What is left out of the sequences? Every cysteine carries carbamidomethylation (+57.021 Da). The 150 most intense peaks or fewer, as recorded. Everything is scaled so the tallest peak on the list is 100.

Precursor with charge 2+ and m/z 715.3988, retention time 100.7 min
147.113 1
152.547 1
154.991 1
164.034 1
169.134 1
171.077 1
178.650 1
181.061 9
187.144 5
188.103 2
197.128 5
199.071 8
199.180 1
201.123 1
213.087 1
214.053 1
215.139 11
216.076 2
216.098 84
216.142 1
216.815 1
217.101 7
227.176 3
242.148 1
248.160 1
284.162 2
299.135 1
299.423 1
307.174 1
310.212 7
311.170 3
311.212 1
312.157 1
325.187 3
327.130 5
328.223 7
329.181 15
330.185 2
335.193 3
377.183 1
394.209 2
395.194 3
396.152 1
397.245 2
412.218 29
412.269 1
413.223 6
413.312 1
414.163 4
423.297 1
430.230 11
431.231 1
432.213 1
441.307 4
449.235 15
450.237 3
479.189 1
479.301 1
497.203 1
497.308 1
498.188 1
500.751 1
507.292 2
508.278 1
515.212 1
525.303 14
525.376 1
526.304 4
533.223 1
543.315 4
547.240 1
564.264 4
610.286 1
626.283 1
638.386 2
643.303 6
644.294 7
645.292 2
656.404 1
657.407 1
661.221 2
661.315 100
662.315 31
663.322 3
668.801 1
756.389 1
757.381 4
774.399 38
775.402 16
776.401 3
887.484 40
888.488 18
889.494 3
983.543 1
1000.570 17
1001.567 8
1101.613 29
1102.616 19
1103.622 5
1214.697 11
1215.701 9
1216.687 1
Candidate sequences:
1. SQITIILPDNSTK (99%)
Modified residues: none
Monoisotopic mass: 1428.7824 Da
Mass error: +0.4 ppm
Matched intensity: 92%
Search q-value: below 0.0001
Protein: Threonine--tRNA ligase (thrS, Q6MML0)
Position in protein: 4-16
Species: Bdellovibrio bacteriovorus
Observed mass: 1428.783 Da
Order not fixed by the main ion series: S1-Q2
Peak labels: 661.315 = y(6) | 216.098 = b(2) | 887.484 = y(8) | 774.399 = y(7) | 662.315 = y(6) isotope | 1101.613 = y(10) | 412.218 = b(4)-H2O | 1102.616 = y(10) isotope | 888.488 = y(8) isotope | 1000.570 = y(9) | 775.402 = y(7) isotope | 329.181 = b(3) | 449.235 = y(4) | 525.303 = b(5)-H2O | 430.230 = b(4) | 215.139 = int. IT | 1214.697 = y(11) | 1215.701 = y(11) isotope | 199.071 = b(2)-NH3 | 1001.567 = y(9) isotope | 217.101 = b(2) isotope | 644.294 = y(6)-NH3 | 328.223 = int. ITI | 310.212 = int. ITI-H2O | 643.303 = y(6)-H2O | 413.223 = b(4)-H2O isotope | 327.130 = int. PDN | 187.144 = int. IT-CO | 197.128 = int. IT-H2O | 1103.622 = y(10) 2nd isotope | 757.381 = y(7)-NH3 | 414.163 = int. PDNS | 564.264 = y(5) | 543.315 = b(5) | 526.304 = b(5)-H2O isotope | 441.307 = int. ITII | 335.193 = y(3) | 227.176 = int. II | 311.170 = b(3)-H2O | 663.322 = y(6) 2nd isotope | 889.494 = y(8) 2nd isotope | 776.401 = y(7) 2nd isotope | 450.237 = y(4) isotope | 330.185 = b(3) isotope | 188.103 = a(2) | 638.386 = b(6)-H2O | 645.292 = y(6)-NH3 isotope | 431.231 = b(4) isotope | 432.213 = y(4)-NH3 | 756.389 = y(7)-H2O | 248.160 = y(2) | 983.543 = y(9)-NH3 | 656.404 = b(6) | 199.180 = int. II-CO | 147.113 = y(1) | 515.212 = int. PDNST | 547.240 = y(5)-NH3 | 312.157 = b(3)-NH3 | 213.087 = int. PD | 216.142 = int. IT isotope | 242.148 = int. QI | 311.212 = int. ITI-H2O isotope

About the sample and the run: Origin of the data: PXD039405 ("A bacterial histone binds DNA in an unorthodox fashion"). Recorded for this sample: organism: Bdellovibrio bacteriovorus; material: cells; extract: whole cell extract; method: Q Exactive, HCD, 120 min gradient. Proteolysis: trypsin. Peptide fragmentation: HCD.